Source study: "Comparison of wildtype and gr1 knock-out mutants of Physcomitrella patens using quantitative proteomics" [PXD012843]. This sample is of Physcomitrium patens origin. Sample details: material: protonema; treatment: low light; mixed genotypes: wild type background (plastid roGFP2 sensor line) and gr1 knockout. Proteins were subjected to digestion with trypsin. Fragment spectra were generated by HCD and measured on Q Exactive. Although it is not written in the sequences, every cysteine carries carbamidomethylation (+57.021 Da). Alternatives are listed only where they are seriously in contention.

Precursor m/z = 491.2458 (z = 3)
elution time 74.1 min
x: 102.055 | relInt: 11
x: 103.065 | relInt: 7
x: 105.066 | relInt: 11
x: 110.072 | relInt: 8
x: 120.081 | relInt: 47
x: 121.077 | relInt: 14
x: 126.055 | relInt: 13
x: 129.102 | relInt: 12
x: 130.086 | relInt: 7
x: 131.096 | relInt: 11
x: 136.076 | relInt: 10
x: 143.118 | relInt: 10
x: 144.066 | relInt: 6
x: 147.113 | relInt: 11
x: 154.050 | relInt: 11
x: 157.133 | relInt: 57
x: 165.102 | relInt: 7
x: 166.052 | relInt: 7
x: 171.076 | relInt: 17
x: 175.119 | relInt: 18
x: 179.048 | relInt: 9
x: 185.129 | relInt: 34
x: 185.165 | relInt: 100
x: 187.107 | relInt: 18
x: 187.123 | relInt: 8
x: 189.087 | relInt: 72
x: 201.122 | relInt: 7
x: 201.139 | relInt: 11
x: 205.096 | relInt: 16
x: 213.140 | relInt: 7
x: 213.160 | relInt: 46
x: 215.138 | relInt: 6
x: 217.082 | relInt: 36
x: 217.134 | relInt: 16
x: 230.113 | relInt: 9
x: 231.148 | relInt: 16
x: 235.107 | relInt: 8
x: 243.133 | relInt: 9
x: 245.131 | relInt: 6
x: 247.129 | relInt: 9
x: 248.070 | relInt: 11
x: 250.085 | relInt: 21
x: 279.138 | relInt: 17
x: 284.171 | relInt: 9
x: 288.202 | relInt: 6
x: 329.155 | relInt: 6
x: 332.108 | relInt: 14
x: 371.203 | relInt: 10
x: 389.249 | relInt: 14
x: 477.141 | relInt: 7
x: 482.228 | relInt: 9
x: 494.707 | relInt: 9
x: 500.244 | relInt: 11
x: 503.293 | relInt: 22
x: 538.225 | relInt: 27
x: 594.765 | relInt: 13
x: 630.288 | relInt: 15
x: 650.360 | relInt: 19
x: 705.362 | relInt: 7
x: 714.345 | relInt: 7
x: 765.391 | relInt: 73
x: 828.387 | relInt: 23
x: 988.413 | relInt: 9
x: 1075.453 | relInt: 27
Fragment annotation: 102.055 = Imm-E, 110.072 = Imm-H, 129.102 = y1-H2O, 130.086 = y1-NH3, 147.113 = y1, 185.165 = a2, 213.160 = b2, 284.171 = y2, 371.203 = y3, 477.141 = int SCND, 482.228 = y4-H2O, 494.707 = y8²⁺, 500.244 = y4, 538.225 = y9²⁺, 594.765 = y10²⁺, 630.288 = y11²⁺, 714.345 = y6, 828.387 = y7, 988.413 = y8, 1075.453 = y9
Sequence: VIALSCNDVESHK (99%)
Modifications: only the fixed ones; Precursor error: +1.3 ppm; Explained intensity: 33%; Neutral mass: 1470.716 Da; Order taken from the database: V1-I2, D8-V9
Probably mixed in: SEDFNTLR, 2+, precursor 491.24. Ions: 175.119 = y1, 217.082 = b2, 288.202 = y2, 332.108 = b3, 389.249 = y3, 503.293 = y4, 650.360 = y5, 765.391 = y6